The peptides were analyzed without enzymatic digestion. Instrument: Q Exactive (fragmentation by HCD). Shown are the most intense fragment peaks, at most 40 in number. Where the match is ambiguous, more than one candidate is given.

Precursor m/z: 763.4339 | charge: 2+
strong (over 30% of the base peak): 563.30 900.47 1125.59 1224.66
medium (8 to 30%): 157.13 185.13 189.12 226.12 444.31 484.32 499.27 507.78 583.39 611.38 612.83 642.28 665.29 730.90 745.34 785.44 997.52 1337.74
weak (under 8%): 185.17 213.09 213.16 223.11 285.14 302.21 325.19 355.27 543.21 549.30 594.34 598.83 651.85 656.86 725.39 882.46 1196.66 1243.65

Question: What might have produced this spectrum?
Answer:
1. KLLEVSDDPQVLAV: confident

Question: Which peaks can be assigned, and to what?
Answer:
189.12,y2 +AV
302.21,y3 +L
355.27,b3 +KLL
484.32,b4 +E
583.39,b5 +V
785.44,b7 +SD
900.47,b8 +D
997.52,b9 +P
499.27,b9²⁺
1125.59,b10 +Q
563.30,b10²⁺
1224.66,b11 +V
612.83,b11²⁺
1337.74,b12 +L
882.46,b8-H2O
1196.66,a11
157.13,internal LA-CO
185.13,internal LA
185.17,internal VL-CO
213.09,internal DP
213.16,internal VL
226.12,internal PQ
325.19,internal PQV

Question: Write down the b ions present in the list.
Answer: b3, b4, b5, b7, b8, b9, b10, b11 and b12.

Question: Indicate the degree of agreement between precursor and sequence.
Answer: The calculated m/z is 763.4272, so the error is +8.7 ppm.